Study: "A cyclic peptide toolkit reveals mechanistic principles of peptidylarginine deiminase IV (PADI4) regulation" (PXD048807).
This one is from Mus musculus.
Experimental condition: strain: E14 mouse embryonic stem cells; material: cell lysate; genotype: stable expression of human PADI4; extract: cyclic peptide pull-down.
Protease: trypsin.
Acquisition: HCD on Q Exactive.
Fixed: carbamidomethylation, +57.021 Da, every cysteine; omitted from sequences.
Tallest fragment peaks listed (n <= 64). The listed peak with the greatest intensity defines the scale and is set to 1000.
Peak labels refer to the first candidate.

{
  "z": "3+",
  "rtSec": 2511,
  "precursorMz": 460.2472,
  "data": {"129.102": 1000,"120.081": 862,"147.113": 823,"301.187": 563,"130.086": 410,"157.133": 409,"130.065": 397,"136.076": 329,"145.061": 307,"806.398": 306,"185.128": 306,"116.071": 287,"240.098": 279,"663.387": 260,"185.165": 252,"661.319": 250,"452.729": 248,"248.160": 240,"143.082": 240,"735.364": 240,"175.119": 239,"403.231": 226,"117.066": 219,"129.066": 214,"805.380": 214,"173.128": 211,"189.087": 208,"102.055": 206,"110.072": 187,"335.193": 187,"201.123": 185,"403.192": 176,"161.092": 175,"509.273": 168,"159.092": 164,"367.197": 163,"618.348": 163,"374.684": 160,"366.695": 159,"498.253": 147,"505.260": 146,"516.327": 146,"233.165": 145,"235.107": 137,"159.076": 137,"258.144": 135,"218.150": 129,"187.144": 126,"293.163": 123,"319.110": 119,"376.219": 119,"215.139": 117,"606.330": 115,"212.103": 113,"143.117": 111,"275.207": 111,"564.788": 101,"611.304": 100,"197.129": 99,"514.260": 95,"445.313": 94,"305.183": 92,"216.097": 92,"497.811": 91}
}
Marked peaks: 147.11: y1 | 218.15: y2 | 305.18: y3 | 376.22: y4 | 505.26: y5 | 618.35: y6 | 129.10: y1-18 | 130.09: y1-17 | 201.12: y2-17 | 102.06: immonium E | 110.07: immonium H | 120.08: immonium F
Peptide: KHSM(ox)LFIEASAK picked at isotope +1
Match probability: 0.80
Measured neutral mass: 1377.720 Da (M+1 peak)